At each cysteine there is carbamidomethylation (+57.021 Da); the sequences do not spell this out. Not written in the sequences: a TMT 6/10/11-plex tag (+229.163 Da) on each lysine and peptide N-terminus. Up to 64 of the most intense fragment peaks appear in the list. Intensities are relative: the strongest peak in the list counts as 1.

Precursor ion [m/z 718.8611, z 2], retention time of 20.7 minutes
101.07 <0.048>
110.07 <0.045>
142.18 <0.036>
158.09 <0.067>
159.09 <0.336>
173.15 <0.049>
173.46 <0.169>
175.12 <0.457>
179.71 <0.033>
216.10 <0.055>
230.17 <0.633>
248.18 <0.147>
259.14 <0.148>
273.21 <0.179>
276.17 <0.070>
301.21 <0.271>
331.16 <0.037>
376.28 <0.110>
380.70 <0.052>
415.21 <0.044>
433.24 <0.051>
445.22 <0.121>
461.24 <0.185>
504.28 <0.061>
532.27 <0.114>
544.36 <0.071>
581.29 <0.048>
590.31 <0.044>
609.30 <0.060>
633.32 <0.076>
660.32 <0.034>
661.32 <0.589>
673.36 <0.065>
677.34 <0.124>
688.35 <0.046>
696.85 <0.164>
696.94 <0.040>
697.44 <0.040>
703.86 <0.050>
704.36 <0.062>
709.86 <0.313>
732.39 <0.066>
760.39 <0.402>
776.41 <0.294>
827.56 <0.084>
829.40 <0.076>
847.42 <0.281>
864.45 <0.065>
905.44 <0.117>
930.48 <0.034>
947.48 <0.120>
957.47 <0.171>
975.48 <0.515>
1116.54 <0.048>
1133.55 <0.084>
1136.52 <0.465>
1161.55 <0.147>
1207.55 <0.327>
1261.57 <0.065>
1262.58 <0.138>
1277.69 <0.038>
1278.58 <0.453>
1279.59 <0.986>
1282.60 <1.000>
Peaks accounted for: 175.12 y1 | 276.17 y2 | 590.31 y4 | 677.34 y5 | 776.41 y6 | 905.44 y7 | 1136.52 y9 | 301.21 b1 | 461.24 b2 | 532.27 b3 | 661.32 b4 | 760.39 b5 | 847.42 b6 | 975.48 b7 | 1161.55 b8 | 158.09 y1-NH3 | 259.14 y2-NH3 | 445.22 y3-NH3 | 660.32 y5-NH3 | 829.40 b6-H2O | 957.47 b7-H2O | 273.21 a1 | 433.24 a2 | 504.28 a3 | 633.32 a4 | 732.39 a5 | 947.48 a7 | 1133.55 a8 | 709.86 precursor-H2O²⁺ | 216.10 int. SQ | 101.07 imm Q | 159.09 imm W | 230.17 intact tag
Hits: {"ACAEVSQWTR": 0.99}
Modifications: only the fixed ones
Elemental formula: C58[13C]4H98N17[15N]O19S
Theoretical neutral mass: 1435.7081 Da
Mass error: -0.3 ppm
Matched intensity: 59%
Cleavages seen: 9 of 9
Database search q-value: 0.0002
Protein: Glutathione S-transferase C-terminal domain-containing protein (GSTCD, Q8NEC7)
Protein's organism: Homo sapiens

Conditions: organism=Homo sapiens. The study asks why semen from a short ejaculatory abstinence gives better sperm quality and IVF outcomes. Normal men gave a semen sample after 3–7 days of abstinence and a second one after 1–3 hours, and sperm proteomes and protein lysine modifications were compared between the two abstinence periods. Peptides were produced with trypsin as the protease. Fragmentation was carried out by HCD, with Orbitrap Fusion as the instrument.